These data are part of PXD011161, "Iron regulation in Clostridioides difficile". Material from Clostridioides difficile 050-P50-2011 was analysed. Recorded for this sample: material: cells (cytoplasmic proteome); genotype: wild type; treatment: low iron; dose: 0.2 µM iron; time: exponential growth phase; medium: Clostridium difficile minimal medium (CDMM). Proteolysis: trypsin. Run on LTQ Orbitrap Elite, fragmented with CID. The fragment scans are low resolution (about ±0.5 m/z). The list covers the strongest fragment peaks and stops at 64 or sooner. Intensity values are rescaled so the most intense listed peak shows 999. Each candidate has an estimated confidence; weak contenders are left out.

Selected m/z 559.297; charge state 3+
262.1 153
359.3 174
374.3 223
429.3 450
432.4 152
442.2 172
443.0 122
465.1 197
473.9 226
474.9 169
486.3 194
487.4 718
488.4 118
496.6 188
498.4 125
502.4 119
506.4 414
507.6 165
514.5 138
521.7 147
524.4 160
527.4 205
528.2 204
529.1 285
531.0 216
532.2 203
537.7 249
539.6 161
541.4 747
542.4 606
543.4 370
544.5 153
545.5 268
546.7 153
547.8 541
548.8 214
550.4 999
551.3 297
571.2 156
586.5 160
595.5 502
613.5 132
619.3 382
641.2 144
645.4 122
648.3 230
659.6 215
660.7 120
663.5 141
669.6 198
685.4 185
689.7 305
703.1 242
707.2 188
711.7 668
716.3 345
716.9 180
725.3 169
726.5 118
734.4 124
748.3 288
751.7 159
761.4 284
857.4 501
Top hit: M[Oxidation]LLIPTNEELM[Oxidation]IAR [99%]
PTMs: oxidation on M1 and oxidation on M11; Calculated mass: 1674.8685 Da; Matched intensity: 26%; Residues whose order the peaks leave open: M1-L3, P5-T6, N7-E8
Peak labels: 359.3 = y3 | 374.3 = b3 | 465.1 = b8 2+ | 487.4 = b4 | 488.4 = b4 iso1 | 496.6 = y8 2+ | 506.4 = y4 | 507.6 = y4 iso1 | 595.5 = y10 2+ | 619.3 = y5 | 659.6 = b11 2+ | 685.4 = b6 | 716.3 = b12 2+ | 748.3 = y6 | 751.7 = b13 2+